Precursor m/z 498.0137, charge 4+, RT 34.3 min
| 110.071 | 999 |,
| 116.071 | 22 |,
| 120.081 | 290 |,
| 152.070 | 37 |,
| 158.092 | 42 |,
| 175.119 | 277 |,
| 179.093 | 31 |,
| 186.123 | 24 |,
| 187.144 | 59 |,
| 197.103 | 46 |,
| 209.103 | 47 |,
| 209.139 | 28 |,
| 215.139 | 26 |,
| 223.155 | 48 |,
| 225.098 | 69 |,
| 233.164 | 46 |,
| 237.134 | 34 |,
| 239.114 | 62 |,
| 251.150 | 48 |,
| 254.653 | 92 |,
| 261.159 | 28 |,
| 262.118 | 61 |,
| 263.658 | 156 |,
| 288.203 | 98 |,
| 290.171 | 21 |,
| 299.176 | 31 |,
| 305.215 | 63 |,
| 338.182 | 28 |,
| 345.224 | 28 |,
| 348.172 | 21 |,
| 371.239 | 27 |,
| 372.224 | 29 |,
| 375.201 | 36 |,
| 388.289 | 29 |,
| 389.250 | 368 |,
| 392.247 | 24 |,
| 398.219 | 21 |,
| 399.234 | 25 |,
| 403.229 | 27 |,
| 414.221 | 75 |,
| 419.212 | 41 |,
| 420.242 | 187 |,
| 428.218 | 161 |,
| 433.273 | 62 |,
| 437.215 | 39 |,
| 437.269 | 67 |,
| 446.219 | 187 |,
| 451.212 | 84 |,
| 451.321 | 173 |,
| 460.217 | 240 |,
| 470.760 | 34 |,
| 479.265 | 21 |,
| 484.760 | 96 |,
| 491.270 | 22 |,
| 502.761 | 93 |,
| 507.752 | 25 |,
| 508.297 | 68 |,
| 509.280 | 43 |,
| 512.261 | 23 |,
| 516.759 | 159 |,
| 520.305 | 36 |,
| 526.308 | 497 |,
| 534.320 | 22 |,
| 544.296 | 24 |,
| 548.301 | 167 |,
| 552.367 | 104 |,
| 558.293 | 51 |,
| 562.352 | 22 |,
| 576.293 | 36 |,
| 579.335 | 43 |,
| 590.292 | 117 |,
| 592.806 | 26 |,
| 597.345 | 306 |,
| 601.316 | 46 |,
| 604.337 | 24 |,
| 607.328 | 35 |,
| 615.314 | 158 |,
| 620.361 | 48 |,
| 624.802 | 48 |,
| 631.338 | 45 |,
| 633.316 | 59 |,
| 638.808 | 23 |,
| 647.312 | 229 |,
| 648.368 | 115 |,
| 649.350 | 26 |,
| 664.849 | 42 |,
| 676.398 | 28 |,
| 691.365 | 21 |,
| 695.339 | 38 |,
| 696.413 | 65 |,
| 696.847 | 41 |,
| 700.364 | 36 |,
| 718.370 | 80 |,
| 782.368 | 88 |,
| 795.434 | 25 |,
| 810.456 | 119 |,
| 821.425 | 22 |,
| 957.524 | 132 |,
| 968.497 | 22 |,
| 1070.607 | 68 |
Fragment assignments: y1 +R = 175.119; y2 +L = 288.203; y3 +T = 389.250; y4 +H = 526.308; y4 2+ = 263.658; y5 +A = 597.345; y5 2+ = 299.176; y6 +V = 696.413; y7 +N = 810.456; y8 +F = 957.524; y8 2+ = 479.265; y9 +L = 1070.607; y10 2+ +H = 604.337; y10 3+ = 403.229; b1 +[TMTpro]-D = 420.242; b2 +Q = 548.301; b3 +M[Oxidation] = 695.339; b4 +S = 782.368; b5 2+ +H = 460.217; b6 2+ +L = 516.759; b7 2+ +F = 590.292; b8 2+ +N = 647.312; b9 2+ +V = 696.847; y1-NH3 = 158.092; y3-H2O = 371.239; y3-NH3 = 372.224; y3-H2O 2+ = 186.123; y4-H2O = 508.297; y4-NH3 = 509.280; y4-H2O 2+ = 254.653; y5-H2O = 579.335; y5-H2O 2+ = 290.171; b3-CH4SO = 631.338; b4-CH4SO = 718.370; b5-H2O 2+ = 451.212; b6-H2O 2+ = 507.752; a1 = 392.247; a2 = 520.305; internal TL-CO = 187.144; internal SH-CO = 197.103; internal AH = 209.103; internal TL = 215.139; internal HL-CO = 223.155; internal SH = 225.098; internal LF-CO = 233.164; internal HT = 239.114; internal HL = 251.150; internal LF = 261.159; internal FN = 262.118; internal SHL = 338.182; internal LFN = 375.201; internal HLF = 398.219; internal HLFN = 512.261; H immonium = 110.071; F immonium = 120.081; cleaved tag = 305.215
Likeliest peptide: [TMTpro]-DQM[Oxidation]SHLFNVAHTLR [99%]
Modified residues: a TMTpro tag on the N-terminus and oxidation on M3
Formula: C80[13C]7H138N24[15N]2O25S
Theoretical neutral mass: 1988.0223 Da
Mass error: +1.7 ppm
Bond coverage: 13 of 13
Neutral mass: 1988.026 Da
Order taken from the database: none

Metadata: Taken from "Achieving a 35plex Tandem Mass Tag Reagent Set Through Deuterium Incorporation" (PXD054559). The sample was sourced from Homo sapiens. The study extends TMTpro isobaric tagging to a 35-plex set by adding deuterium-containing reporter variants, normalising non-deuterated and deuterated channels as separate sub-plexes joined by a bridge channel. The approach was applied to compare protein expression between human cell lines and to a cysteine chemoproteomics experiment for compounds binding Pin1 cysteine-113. Conditions of this sample: material: cells. Proteins were cut into peptides with trypsin. Acquired with HCD fragmentation.